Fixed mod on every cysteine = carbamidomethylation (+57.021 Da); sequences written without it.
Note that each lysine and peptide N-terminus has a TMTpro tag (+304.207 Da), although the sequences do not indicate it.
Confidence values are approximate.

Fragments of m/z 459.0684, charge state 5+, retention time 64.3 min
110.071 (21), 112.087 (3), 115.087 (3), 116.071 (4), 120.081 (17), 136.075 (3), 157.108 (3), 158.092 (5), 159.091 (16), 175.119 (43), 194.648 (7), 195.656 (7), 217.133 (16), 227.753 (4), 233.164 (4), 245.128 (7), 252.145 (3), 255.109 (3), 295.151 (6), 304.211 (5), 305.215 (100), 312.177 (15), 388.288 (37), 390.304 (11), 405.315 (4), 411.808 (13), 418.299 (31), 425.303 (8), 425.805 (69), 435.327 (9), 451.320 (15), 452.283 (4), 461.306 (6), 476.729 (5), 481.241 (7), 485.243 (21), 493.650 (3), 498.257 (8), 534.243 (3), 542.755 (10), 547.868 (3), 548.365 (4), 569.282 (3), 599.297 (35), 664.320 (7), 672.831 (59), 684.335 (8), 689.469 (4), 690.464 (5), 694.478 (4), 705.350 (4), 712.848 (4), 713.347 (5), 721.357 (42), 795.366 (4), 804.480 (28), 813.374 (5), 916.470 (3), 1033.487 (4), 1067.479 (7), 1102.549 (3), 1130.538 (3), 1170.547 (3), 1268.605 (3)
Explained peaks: y1 +R = 175.119, y2 +H = 312.177, y3 +W = 498.257, y4 +W = 684.335, y5 +E = 813.374, y6^2 +R = 485.243, y7^2 +D = 542.755, y8^2 +I = 599.297, y9^2 +F = 672.831, y10^2 +P = 721.357, y10^3 = 481.241, b1 +L = 418.299, b2^2 +K = 425.805, b4^2 +PF = 547.868, b7^3 +IDR = 493.650, y1-H2O = 157.108, y1-NH3 = 158.092, y2-NH3 = 295.151, y5-H2O = 795.366, y6-NH3^2 = 476.729, y7-NH3 = 1067.479, y7-NH3^2 = 534.243, y9-NH3^2 = 664.320, y10-NH3^2 = 712.848, a1 = 390.304, internal PF-CO = 217.133, internal PF = 245.128, imm H = 110.071, imm R-NH3 = 112.087, imm F = 120.081, imm W = 159.091, cleaved tag = 305.215, b4^2+i = 548.365, y10-NH3^2+i = 713.347
First choice: LKPFIDREWWHR
Conf.: firm
Modified residues: only the fixed ones; Chemical formula: C97[13C]14H165N25[15N]4O23; Calculated monoisotopic mass: 2290.2984 Da; Error: +3.1 ppm; Intensity explained: 75%; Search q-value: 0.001; Organism: Homo sapiens; Measured neutral mass: 2290.306 Da; Order not fixed by the main ion series: none

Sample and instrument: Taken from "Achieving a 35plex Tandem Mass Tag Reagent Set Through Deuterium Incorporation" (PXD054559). Organism of origin: Homo sapiens. Sample details: material: cells. Peptides were generated by digestion with trypsin. Fragmentation technique: HCD.